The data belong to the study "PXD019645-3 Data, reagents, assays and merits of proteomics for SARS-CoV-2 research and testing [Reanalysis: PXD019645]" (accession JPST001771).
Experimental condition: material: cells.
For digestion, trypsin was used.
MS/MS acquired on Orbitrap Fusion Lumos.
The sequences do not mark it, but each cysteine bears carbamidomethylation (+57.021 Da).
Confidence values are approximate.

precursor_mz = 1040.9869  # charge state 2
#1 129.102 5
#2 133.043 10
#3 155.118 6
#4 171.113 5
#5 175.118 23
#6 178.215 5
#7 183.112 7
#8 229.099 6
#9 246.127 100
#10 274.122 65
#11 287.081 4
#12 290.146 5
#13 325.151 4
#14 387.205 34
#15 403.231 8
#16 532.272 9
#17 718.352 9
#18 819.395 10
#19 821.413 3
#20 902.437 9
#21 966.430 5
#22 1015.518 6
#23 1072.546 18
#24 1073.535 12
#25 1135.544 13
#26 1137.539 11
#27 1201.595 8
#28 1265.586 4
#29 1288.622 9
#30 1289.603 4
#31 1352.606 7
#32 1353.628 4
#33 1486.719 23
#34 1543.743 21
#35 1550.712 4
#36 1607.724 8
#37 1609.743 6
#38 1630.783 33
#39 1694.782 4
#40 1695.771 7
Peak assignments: a1 (133.043), int. GL (171.113), y1 (175.118), a2 (246.127), b2 (274.122), y2 (290.146), b3 (387.205), y3 (403.231), y4 (532.272), y5 (718.352), y6 (819.395), y7-CH4SO (902.437), y7 (966.430), y8-CH4SO (1015.518), y9-CH4SO (1072.546), y10 (1265.586), y11-CH4SO (1288.622), y11 (1352.606), y13-CH4SO (1486.719), y14-CH4SO (1543.743), y13 (1550.712), y14 (1607.724), y15 (1694.782), y15+i (1695.771)
Interpretation: CLLSGPTSEGLM[+15.9949]TWELDR
Confidence in the match: 99%
Precursor error: -0.6 ppm
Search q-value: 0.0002
Precursor neutral mass: 2079.959 Da
Residues whose order the peaks leave open: C1-L2, P6-T7, E9-L11